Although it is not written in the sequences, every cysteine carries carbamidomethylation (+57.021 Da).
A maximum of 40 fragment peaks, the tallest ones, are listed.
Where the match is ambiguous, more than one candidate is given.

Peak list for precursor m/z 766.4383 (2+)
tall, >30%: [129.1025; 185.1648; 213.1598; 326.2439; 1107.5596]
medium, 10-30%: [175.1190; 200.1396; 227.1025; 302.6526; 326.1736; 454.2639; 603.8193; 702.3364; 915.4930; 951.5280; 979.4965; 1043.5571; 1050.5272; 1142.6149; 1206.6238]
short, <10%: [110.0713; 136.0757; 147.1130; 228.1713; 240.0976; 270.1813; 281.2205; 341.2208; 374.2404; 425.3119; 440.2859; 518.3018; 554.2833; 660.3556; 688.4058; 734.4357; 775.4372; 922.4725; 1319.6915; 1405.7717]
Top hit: VIIVGAGM(+15.99)SGISAGKR 99%
Formula: C65H118N20O20S | Calculated monoisotopic mass: 1530.8552 Da | Precursor mass error: +4.5 ppm | Cleavages seen: 10 of 15 | Neutral mass: 1530.862 Da | Order not fixed by the main ion series: V1-I2, G10-I11, S12-K15
Fragment assignments: b2 at 213.1598 | b3 at 326.2439 | a2 at 185.1648 | y12 at 1107.5596 | y12-CH4SO at 1043.5571 | y13 at 1206.6238 | y10 at 979.4965 | y1 at 175.1190 | y13++ at 603.8193 | y10-CH4SO at 915.4930 | y11 at 1050.5272 | y8 at 775.4372 | y14++ at 660.3556 | y5 at 518.3018 | y14 at 1319.6915 | y12++ at 554.2833 | int IVG at 270.1813 | parent-CH4SO++ at 734.4357 | y7 at 688.4058 | b4 at 425.3119 | y9 at 922.4725

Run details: The sample comes from Brachypodium distachyon. The study looks for proteins that interact with the Brachypodium distachyon Regulator of Stress and Flowering protein (BdRFS) in healthy leaf tissue. An N-terminally His-SUMO-tagged BdRFS, truncated by its first 45 residues to make it soluble, was used as bait for co-immunoprecipitation, and the eluted proteins were identified by LC-MS/MS. Sample details: material: leaf; health: healthy; extract: co-immunoprecipitation eluate, in-gel trypsin digest. Protease for the digest: trypsin. MS instrument: Q Exactive HF | fragmentation: HCD.